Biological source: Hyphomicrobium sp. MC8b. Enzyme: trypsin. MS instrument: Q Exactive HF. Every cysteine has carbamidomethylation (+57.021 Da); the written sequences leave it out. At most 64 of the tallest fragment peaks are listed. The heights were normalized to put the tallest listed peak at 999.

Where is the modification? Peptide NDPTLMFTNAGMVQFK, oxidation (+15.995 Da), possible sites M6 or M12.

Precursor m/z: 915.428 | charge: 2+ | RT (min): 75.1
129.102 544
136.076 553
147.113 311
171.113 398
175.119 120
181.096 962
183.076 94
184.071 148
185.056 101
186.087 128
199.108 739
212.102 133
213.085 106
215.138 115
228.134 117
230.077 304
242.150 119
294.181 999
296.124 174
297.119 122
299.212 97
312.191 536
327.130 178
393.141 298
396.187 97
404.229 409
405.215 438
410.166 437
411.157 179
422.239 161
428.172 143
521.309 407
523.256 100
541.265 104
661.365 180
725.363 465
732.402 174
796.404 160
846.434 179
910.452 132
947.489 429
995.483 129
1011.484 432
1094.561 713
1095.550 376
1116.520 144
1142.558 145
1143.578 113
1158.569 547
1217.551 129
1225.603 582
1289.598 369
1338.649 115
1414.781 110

The ions y6 at 725.363, y9 at 1011.484 and y10 at 1158.569 fit M12 and not M6. The site is M12, and the peptide is written NDPTLMFTNAGM[+15.9949]VQFK.

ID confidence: 99%
Fragment assignments: {"294.181": "y2", "1094.561": "y10-CH4SO", "1225.603": "y11-CH4SO", "1158.569": "y10", "129.102": "y1-H2O", "312.191": "internal PTL", "725.363": "y6", "405.215": "y3-NH3", "410.166": "b4-H2O", "1011.484": "y9", "947.489": "y9-CH4SO", "404.229": "y3-H2O", "521.309": "y4", "1289.598": "y11", "147.113": "y1", "230.077": "b2", "661.365": "y6-CH4SO", "411.157": "b4-NH3", "327.130": "b3", "732.402": "y7-CH4SO", "422.239": "y3", "796.404": "y7", "428.172": "b4", "910.452": "y8", "541.265": "b5", "523.256": "b5-H2O"}